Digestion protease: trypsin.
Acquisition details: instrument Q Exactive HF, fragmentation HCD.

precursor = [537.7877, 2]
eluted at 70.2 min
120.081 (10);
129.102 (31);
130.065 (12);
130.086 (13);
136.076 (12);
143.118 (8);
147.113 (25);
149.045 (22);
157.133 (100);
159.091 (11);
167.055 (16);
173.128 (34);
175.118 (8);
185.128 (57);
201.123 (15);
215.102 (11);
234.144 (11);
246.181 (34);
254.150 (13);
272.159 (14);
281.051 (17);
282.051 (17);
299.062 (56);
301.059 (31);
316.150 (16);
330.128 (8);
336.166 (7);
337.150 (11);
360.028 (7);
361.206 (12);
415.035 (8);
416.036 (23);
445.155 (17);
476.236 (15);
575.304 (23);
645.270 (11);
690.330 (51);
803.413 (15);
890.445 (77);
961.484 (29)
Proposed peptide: LASLDVDDVK
ID confidence: confident, 99%
Calculated monoisotopic mass: 1073.5605 Da | Matched intensity: 67% | Bonds covered: 9 of 9 | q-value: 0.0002 | Measured neutral mass: 1073.561 Da | Order not fixed by the main ion series: none
Interpreted peaks: 129.10 -> y1-H2O+; 130.09 -> y1-NH3+; 147.11 -> y1+; 157.13 -> a2+; 173.13 -> internal SL-CO; 185.13 -> b2+; 201.12 -> internal SL; 215.10 -> internal DV; 246.18 -> y2+; 254.15 -> b3-H2O+; 272.16 -> b3+; 316.15 -> internal SLD; 330.13 -> internal DVD; 361.21 -> y3+; 445.16 -> internal DVDD; 476.24 -> y4+; 575.30 -> y5+; 690.33 -> y6+; 803.41 -> y7+; 890.45 -> y8+; 961.48 -> y9+